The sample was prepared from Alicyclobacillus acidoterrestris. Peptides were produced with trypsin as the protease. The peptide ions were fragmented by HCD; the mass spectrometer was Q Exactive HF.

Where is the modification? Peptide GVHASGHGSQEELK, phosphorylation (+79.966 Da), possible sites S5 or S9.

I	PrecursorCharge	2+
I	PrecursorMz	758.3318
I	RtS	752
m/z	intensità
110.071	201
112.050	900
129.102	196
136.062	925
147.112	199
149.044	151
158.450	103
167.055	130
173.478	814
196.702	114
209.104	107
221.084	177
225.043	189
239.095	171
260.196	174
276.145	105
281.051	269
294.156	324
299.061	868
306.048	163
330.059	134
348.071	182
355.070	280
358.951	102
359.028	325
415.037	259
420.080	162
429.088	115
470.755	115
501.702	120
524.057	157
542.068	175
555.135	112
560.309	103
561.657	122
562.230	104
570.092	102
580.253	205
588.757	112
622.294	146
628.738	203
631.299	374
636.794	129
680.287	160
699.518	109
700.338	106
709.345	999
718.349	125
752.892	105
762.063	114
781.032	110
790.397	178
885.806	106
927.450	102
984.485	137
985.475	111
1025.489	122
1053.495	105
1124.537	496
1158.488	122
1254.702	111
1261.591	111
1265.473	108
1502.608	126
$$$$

Looking at y7 at 790.397, y8 at 927.450 and y9 at 984.485, the match is with S5, not with S9. Localized to S5: GVHAS[Phospho]GHGSQEELK.

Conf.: high
Fragment assignments: 110.071 -> immonium H, 129.102 -> a2, 147.112 -> y1, 260.196 -> y2, 276.145 -> b3-H2O, 294.156 -> b3, 628.738 -> b12 2+, 631.299 -> y12-H3PO4 2+, 680.287 -> y12 2+, 709.345 -> prec-H3PO4 2+, 790.397 -> y7, 927.450 -> y8, 984.485 -> y9, 1053.495 -> y10-H3PO4, 1124.537 -> y11-H3PO4, 1158.488 -> b12-H3PO4, 1261.591 -> y12-H3PO4